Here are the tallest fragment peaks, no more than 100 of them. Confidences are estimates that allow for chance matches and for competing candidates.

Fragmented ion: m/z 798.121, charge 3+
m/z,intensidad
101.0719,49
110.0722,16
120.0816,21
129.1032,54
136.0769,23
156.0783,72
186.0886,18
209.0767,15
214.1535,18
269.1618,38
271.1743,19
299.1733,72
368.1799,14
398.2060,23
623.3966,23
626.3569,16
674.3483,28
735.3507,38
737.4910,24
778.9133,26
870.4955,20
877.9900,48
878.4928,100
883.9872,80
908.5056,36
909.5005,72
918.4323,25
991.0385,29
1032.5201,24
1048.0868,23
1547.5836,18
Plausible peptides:
1. IGQIDVPLKGVQILEDYLEIH	0.90
PTMs: none; Formula: C110H178N26O33; Intensity explained: 49%; Bonds covered: 9 of 20; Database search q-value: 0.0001; From protein: DNA-directed DNA polymerase (DEACI_2081, A0A8S0WNM9); Protein's organism: Acididesulfobacillus acetoxydans; Measured neutral mass: 2391.341 Da; Order taken from the database: I1-Q3, D5-V6, P7-L8, K9-L14, E15-D16, Y17-L18
Annotation:
- 883.9872: y15++
- 299.1733: b3
- 156.0783: y1
- 101.0719: Q immonium
- 269.1618: y2
- 991.0385: y17++
- 674.3483: y5
- 778.9133: y13++
- 918.4323: y7
- 398.2060: y3
- 136.0769: Y immonium
- 271.1743: a3
- 186.0886: int GQ
- 626.3569: b6
- 110.0722: H immonium

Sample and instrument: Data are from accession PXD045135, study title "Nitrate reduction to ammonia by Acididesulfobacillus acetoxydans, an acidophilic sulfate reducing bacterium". The origin of the sample is Acididesulfobacillus acetoxydans. Conditions of this sample: strain: DSM 29876; material: cells; medium: anoxic basal medium with glycerol and yeast extract; time: mid-exponential phase; treatment: nitrate as electron acceptor (20 mM nitrate). Protein digestion was performed with trypsin. Measured on Orbitrap Exploris 480 (HCD).